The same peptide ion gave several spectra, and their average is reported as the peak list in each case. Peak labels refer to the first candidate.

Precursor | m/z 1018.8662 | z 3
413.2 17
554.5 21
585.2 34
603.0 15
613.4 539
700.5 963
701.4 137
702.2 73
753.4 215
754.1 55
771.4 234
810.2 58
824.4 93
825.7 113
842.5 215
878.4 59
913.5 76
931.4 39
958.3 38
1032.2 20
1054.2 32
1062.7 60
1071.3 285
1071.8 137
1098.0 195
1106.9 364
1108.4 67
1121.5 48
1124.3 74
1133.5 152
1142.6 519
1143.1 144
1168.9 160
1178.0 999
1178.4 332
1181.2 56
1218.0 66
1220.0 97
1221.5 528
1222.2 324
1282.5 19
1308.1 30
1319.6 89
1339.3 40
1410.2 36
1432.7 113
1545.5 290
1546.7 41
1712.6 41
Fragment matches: 613.4 = y5 | 700.5 = y6 | 771.4 = y7 | 842.5 = y8 | 913.5 = y9 | 931.4 = b9 | 1133.5 = b11 | 1319.6 = b13 | 1432.7 = b14 | 1071.3 = b21(2+) | 1106.9 = b22(2+) | 1142.6 = b23(2+) | 1178.0 = b24(2+) | 1221.5 = b25(2+) | 753.4 = y7-H2O | 824.4 = y8-H2O | 585.2 = b5-H2O | 1098.0 = b22-H2O(2+) | 701.4 = y6 M+1
Candidates:
  TQDEEVGDGTTSVIILAGEILAAASPLLDR [good]
Elemental formula: C131H220N34O49
Monoisotopic mass: 3053.5768 Da
From protein: T-complex protein 1 subunit gamma (cct3, O74341)
Location: 84-113
Organism: Schizosaccharomyces pombe
Residues whose order the peaks leave open: T1-G9, S12-V13, I15-L21, P26-R30

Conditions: Species: Schizosaccharomyces pombe. Frag. method: CID. Fragment masses are of low resolution, good to about 0.5 m/z.